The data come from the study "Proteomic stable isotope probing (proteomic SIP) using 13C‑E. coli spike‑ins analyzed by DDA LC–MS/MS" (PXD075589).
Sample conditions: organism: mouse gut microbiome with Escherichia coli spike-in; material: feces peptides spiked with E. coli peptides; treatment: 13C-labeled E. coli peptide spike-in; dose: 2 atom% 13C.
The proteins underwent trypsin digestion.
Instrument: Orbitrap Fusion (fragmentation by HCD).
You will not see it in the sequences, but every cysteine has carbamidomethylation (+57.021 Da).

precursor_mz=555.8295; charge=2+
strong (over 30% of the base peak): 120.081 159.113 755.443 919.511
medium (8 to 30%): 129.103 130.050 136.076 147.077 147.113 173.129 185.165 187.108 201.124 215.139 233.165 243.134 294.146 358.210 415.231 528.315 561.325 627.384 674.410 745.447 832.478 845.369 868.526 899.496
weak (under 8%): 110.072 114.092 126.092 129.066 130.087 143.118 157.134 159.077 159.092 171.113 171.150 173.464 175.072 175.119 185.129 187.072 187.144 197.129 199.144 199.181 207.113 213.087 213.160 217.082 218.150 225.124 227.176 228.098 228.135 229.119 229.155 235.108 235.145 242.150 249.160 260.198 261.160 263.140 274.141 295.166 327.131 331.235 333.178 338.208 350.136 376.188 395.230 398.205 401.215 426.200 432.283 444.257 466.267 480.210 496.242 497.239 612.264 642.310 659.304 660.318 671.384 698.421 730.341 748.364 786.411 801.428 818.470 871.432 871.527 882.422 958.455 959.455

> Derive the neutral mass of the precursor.
(m/z − 1.00728) × 2 = 1109.644 Da.

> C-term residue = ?
It is lysine (K).

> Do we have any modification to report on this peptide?
No modifications to list.

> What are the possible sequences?
ELIGAVIGPGGK - confident

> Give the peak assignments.
129.10 -> y1-H2O, 130.09 -> y1-NH3, 147.11 -> y1, 187.11 -> y2-NH3, 215.14 -> a2, 225.12 -> b2-H2O, 228.14 -> GAV internal, 242.15 -> IGA internal, 243.13 -> b2, 338.21 -> b3-H2O, 358.21 -> y4, 395.23 -> b4-H2O, 398.21 -> y5-NH3, 415.23 -> y5, 466.27 -> b5-H2O, 528.32 -> y6, 627.38 -> y7, 698.42 -> y8, 755.44 -> y9, 868.53 -> y10

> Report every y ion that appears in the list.
y1, y4, y5, y6, y7, y8, y9 and y10.

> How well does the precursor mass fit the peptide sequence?
Since the calculated m/z is 555.8295, the error works out to 0.0 ppm.

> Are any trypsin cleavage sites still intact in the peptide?
The peptide contains none.

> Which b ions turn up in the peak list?
b2.